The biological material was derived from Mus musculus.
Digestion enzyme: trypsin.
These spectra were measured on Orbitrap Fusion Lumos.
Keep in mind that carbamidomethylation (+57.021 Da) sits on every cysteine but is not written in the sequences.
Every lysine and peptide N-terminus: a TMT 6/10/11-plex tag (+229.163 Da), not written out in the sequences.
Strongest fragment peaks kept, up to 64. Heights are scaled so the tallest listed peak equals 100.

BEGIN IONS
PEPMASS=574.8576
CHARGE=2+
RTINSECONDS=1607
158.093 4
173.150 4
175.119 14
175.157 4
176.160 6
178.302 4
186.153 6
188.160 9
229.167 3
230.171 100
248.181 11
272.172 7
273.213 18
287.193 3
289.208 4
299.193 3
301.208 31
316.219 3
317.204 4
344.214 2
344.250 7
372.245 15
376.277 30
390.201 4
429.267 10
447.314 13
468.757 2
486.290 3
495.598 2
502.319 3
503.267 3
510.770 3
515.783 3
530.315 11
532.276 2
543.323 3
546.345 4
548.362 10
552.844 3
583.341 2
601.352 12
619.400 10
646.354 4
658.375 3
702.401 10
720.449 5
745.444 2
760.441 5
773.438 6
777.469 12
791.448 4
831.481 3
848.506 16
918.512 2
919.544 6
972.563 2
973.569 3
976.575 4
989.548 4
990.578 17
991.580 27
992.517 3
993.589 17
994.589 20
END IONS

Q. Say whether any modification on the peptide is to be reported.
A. Negative.

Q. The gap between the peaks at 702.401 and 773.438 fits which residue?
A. Gap: 71.037 | Match: alanine (A) | Residue mass: 71.037

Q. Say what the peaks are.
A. y1 (376.277), y2 (447.314), y3 (548.362), y4 (619.400), y5 (720.449), y6 (777.469), y7 (848.506), b1 (301.208), b2 (372.245), b3 (429.267), b4 (530.315), b5 (601.352), b6 (702.401), b7 (773.438), y6-NH3 (760.441), y7-NH3 (831.481), b5-H2O (583.341), a1 (273.213), a2 (344.250), a4 (502.319), a7 (745.444), tag ion (230.171)

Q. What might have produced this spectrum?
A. AAGTATAK 0.99

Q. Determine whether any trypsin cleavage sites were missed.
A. No site was missed.